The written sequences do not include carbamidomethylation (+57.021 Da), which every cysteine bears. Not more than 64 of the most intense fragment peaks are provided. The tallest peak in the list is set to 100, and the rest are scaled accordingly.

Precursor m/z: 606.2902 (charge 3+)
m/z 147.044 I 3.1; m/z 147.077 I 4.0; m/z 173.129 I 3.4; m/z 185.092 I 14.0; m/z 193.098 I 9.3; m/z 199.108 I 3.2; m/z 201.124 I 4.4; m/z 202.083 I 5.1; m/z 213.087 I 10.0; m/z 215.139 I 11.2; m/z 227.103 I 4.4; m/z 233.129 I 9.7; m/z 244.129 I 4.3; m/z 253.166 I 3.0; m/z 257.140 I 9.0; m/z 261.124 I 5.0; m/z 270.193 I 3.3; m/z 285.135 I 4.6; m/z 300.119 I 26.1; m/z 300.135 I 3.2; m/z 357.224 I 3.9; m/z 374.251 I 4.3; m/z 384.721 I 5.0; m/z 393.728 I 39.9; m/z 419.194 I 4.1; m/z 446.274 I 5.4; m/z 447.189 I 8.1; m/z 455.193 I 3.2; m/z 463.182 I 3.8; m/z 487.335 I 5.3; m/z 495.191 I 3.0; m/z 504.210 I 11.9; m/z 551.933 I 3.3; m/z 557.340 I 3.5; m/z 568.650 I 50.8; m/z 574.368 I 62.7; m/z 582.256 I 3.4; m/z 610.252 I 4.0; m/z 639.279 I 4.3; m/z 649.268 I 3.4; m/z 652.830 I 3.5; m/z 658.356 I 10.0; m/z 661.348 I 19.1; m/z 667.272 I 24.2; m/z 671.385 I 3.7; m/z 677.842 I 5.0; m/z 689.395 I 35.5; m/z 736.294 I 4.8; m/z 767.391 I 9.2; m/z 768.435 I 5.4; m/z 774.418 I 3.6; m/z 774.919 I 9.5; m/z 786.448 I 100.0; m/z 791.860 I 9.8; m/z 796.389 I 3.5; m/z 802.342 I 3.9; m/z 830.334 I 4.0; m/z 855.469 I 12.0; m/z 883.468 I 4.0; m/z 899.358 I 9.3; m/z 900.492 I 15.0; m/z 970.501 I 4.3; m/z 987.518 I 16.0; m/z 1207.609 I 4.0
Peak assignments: internal PS = 185.09 | y2-NH3 = 201.12 | internal SN = 202.08 | internal PD = 213.09 | a2 = 233.13 | b2 = 261.12 | internal IR = 270.19 | internal PSD = 300.12 | y3-NH3 = 357.22 | y3 = 374.25 | y7-H2O^2 = 384.72 | y7^2 = 393.73 | internal PSDF = 447.19 | internal FGYS = 455.19 | b4 = 463.18 | y4 = 487.34 | internal PSDFG = 504.21 | y15^3 = 551.93 | y5-NH3 = 557.34 | y5 = 574.37 | a5 = 582.26 | b5 = 610.25 | a6 = 639.28 | b6-H2O = 649.27 | b6 = 667.27 | y6-H2O = 671.39 | y12^2 = 677.84 | y6 = 689.40 | y7-H2O = 768.44 | y7 = 786.45 | a7 = 802.34 | b7 = 830.33 | y8-NH3 = 883.47 | b8-H2O = 899.36 | y8 = 900.49 | y9-NH3 = 970.50 | y9 = 987.52 | y11 = 1207.61
Proposed peptide: YPSDFGYSNPDSIRAK (almost certain, 99%)
Formula: C81H117N21O27
Precursor error: +3.3 ppm
Backbone bonds with an ion: 12 of 15
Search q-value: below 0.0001
Measured neutral mass: 1815.849 Da

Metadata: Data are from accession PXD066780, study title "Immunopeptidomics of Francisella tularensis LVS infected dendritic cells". Sample preparation did not include digestion with a protease. The experiment used Q Exactive as its mass spectrometer.